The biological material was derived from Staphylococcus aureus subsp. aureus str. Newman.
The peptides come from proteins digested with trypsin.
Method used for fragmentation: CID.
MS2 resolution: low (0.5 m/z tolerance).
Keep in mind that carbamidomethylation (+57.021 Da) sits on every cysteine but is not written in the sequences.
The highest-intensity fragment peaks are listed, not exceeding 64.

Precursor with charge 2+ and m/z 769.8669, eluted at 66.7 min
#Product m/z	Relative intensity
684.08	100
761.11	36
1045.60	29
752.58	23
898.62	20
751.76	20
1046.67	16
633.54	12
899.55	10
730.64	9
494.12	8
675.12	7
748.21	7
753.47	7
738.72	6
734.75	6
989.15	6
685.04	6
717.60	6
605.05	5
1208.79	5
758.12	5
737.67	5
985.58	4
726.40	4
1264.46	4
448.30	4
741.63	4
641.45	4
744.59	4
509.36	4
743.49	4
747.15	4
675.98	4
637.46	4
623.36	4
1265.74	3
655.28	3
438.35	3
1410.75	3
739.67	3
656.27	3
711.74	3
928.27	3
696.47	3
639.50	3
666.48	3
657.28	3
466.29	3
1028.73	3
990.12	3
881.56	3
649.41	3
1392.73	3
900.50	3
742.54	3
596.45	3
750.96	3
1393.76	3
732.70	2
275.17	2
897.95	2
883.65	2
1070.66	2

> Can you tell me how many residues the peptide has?
13 amino acid residues.

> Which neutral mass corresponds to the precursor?
1537.719 Da, calculated as (m/z − 1.00728) × 2.

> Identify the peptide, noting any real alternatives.
* GDTGYFFNQAYKK [near certain, 99%]

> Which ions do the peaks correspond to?
275.17 (y2), 438.35 (y3), 466.29 (a5), 509.36 (y4), 605.05 (y9++), 623.36 (b6-H2O), 633.54 (y10++), 637.46 (y5), 641.45 (b6), 684.08 (y11++), 741.63 (y12++), 751.76 (y6), 761.11 (p-H2O++), 881.56 (y7-NH3), 898.62 (y7), 899.55 (y7 iso1), 1028.73 (y8-NH3), 1045.60 (y8), 1046.67 (y8 iso1), 1208.79 (y9), 1265.74 (y10), 1392.73 (b12), 1393.76 (b12 iso1)

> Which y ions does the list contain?
y2, y3, y4, y5, y6, y7, y8, y9, y10, y11 and y12.